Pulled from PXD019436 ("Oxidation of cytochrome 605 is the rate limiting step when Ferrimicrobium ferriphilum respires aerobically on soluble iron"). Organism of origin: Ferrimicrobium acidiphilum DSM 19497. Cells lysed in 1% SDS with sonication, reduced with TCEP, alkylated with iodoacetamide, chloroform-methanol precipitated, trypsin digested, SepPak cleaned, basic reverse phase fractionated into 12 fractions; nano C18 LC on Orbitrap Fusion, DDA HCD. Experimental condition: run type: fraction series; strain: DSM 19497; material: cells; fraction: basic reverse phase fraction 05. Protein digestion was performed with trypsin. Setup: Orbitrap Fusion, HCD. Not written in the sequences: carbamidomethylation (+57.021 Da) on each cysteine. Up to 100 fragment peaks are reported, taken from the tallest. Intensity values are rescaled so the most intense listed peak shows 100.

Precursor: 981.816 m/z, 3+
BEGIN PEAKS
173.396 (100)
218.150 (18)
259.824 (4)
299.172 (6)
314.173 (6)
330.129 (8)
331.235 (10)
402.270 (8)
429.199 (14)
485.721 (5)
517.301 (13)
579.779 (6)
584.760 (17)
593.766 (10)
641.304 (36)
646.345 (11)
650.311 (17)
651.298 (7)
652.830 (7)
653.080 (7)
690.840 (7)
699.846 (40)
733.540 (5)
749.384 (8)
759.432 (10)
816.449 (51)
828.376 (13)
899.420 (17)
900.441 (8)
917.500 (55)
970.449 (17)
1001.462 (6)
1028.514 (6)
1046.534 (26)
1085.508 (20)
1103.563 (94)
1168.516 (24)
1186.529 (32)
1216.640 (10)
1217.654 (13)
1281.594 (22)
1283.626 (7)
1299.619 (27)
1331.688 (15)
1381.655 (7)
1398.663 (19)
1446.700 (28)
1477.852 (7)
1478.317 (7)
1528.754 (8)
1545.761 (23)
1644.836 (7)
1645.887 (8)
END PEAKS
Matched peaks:
  218.150 y2 +AK
  331.235 y3 +I
  402.270 y4 +A
  517.301 y5 +D
  646.345 y6 +E
  759.432 y7 +L
  816.449 y8 +G
  917.500 y9 +T
  1046.534 y10 +E
  1103.563 y11 +G
  1216.640 y12 +L
  1331.688 y13 +D
  1446.700 y14 +D
  1545.761 y15 +V
  1644.836 y16 +V
  299.172 b4
  828.376 b9
  899.420 b10 +A
  970.449 b11 +A
  1186.529 b13 +DT
  1299.619 b14 +I
  1398.663 b15 +V
  1028.514 y10-H2O
  1528.754 y15-NH3
  1168.516 b13-H2O
  1281.594 b14-H2O
  314.173 int. VVD
  330.129 int. VDD
  429.199 int. VVDD
  1217.654 y12 M+1
Candidate: VAAGVEDDAAADTIVVDDLGETGLEDAIAK
How sure: 99%
Alternative assignments: none
PTMs: none; Chemical formula: C124H203N31O51; Bond coverage: 20 of 29; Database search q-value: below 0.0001; From protein: 30S ribosomal protein S1 (rpsA, A0A0D8FSJ1); Protein positions: 6-35; Precursor neutral mass: 2942.426 Da; Termini: one end was not made by the enzyme